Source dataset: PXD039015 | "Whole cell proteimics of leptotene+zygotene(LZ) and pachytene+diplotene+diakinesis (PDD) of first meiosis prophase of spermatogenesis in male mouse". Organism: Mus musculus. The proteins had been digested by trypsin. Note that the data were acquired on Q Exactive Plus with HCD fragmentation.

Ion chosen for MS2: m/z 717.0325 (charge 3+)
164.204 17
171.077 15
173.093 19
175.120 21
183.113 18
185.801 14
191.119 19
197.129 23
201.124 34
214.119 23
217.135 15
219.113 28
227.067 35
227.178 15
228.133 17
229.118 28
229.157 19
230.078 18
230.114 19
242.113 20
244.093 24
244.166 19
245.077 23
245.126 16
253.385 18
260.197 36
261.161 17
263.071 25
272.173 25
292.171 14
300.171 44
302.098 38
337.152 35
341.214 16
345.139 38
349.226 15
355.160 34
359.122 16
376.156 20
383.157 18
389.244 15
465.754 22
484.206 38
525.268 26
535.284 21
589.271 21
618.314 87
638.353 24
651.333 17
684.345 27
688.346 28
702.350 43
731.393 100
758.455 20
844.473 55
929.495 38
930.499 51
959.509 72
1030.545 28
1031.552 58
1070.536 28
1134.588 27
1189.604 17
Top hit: GGVDM(ox)LLSTATQDLINDELK
ID confidence: 90%
Other possibilities: nothing close
Modified residues: oxidation on M5; Calculated mass: 2148.0620 Da; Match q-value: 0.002; Residues the ladder does not order: G1-V3, D4-L6, S8-Q12, N16-D17, L19-K20
Peak labels:
164.204 17 unassigned
171.077 15 unassigned
173.093 19 unassigned
175.120 21 unassigned
183.113 18 unassigned
185.801 14 unassigned
191.119 19 unassigned
197.129 23 unassigned
201.124 34 unassigned
214.119 23 b3
217.135 15 unassigned
219.113 28 unassigned
227.067 35 unassigned
227.178 15 unassigned
228.133 17 unassigned
229.118 28 unassigned
229.157 19 unassigned
230.078 18 unassigned
230.114 19 unassigned
242.113 20 unassigned
244.093 24 unassigned
244.166 19 unassigned
245.077 23 unassigned
245.126 16 unassigned
253.385 18 unassigned
260.197 36 y2
261.161 17 unassigned
263.071 25 unassigned
272.173 25 unassigned
292.171 14 unassigned
300.171 44 unassigned
302.098 38 unassigned
337.152 35 unassigned
341.214 16 unassigned
345.139 38 internal-TQD
349.226 15 unassigned
355.160 34 unassigned
359.122 16 internal-NDE
376.156 20 internal-DM(ox)L
383.157 18 unassigned
389.244 15 y3
465.754 22 unassigned
484.206 38 unassigned
525.268 26 b6-CH4SO
535.284 21 y9-H2O²⁺
589.271 21 b6
618.314 87 y5
638.353 24 b7-CH4SO
651.333 17 unassigned
684.345 27 b7-H2O
688.346 28 unassigned
702.350 43 b7
731.393 100 y6
758.455 20 unassigned
844.473 55 y7
929.495 38 unassigned
930.499 51 unassigned
959.509 72 y8
1030.545 28 unassigned
1031.552 58 unassigned
1070.536 28 y9-NH3
1134.588 27 unassigned
1189.604 17 unassigned